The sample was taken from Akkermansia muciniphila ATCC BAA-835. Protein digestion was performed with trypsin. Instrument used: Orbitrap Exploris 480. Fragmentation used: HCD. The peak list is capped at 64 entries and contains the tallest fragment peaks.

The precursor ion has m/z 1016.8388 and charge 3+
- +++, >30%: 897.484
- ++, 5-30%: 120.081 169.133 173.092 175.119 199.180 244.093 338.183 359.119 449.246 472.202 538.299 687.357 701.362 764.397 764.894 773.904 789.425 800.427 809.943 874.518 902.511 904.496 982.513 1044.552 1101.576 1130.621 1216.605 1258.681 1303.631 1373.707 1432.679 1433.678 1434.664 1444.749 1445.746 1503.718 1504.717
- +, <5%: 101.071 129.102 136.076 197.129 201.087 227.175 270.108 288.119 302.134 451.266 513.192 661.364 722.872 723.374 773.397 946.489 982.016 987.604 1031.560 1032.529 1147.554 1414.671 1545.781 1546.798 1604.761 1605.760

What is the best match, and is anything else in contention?
- LLYRDQILDQDATAESDGFPVYSLYR, 99%

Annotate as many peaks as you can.
897.484  y7
902.511  b7
1303.631  y11
1101.576  y9
701.362  y5
1130.621  b9
1433.678  y12 iso1
1216.605  y10
538.299  y4
1432.679  y12
789.425  b6
449.246  y7^2
687.357  b11^2
244.093  int DQ
1373.707  b11
1504.717  y13 iso1
359.119  int DQD
800.427  y6
1044.552  y8
1503.718  y13
175.119  y1
1445.746  b12 iso1
874.518  a7
1444.749  b12
199.180  a2
169.133  int PV-28
1258.681  b10
338.183  y2
472.202  int LDQD
120.081  immonium F
773.904  b13^2 iso1
173.092  int AT
764.397  b13-18^2
1605.760  y14 iso1
197.129  int PV
451.266  y3
227.175  b2
723.374  int PVYSLY
1545.781  b13
201.087  int AE
773.397  b13^2
661.364  b5
136.076  immonium Y
1604.761  y14
722.872  b12^2
1414.671  y12-18
270.108  int DAT-18
101.071  immonium Q
302.134  int TAE
288.119  int DAT

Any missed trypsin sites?
1 found, after R4.